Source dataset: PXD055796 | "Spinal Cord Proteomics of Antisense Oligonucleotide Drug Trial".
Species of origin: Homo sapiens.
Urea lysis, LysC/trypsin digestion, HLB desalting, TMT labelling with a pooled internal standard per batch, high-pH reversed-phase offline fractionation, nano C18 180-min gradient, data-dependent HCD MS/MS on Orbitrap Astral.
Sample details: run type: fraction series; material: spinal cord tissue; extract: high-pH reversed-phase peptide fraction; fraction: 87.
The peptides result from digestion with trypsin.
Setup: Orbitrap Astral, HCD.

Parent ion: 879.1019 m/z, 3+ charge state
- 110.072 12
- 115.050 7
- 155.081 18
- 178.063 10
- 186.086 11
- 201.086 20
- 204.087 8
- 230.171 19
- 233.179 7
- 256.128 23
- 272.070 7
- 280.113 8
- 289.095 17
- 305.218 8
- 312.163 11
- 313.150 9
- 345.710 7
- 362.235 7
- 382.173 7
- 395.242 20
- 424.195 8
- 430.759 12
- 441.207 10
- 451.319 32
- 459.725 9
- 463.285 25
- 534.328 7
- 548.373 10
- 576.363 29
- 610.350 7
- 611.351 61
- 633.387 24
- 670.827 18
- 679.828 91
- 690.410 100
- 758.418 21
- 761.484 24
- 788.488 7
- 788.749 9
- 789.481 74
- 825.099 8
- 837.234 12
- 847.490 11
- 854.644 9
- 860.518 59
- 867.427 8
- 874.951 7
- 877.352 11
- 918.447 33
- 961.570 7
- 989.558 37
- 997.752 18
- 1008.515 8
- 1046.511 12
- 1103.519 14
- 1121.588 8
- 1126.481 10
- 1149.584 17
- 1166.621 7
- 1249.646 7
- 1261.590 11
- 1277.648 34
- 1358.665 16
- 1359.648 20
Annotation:
451.32,y1 +K[TMTpro]
611.35,y2 +C[Carbamidomethyl]
758.42,y3 +F
918.45,y4 +C[Carbamidomethyl]
459.73,y4++
1046.51,y5 +Q
1103.52,y6 +G
1261.59,y8 +GT
1358.67,y9 +P
679.83,y9++
362.24,b1 +[TMTpro]-G
463.29,b2 +T
576.36,b3 +L
633.39,b4 +G
690.41,b5 +G
789.48,b6 +V
860.52,b7 +A
989.56,b8 +E
1149.58,b9 +C[Carbamidomethyl]
1277.65,b10 +Q
670.83,y9-H2O++
548.37,a3
761.48,a6
1121.59,a9
1249.65,a10
115.05,GG internal
155.08,PG internal
186.09,GQ internal
201.09,AE internal
256.13,PGT internal
289.10,C[Carbamidomethyl]Q internal
313.15,PGTG internal
441.21,PGTGQ internal
Possible peptides: {"[TMTpro]-GTLGGVAEC[Carbamidomethyl]QPGTGQC[Carbamidomethyl]FC[Carbamidomethyl]K[TMTpro]": 0.99}
Formula: C98[13C]14H181N27[15N]4O35S3 | Monoisotopic mass: 2634.2850 Da | Error: -0.4 ppm | Share of listed intensity explained: 74% | Bonds covered: 17 of 18 | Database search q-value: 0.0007 | Protein match: Laminin subunit alpha-5 (LAMA5, O15230) | Location: 782-800 | Stretches of unproven order: G12-T13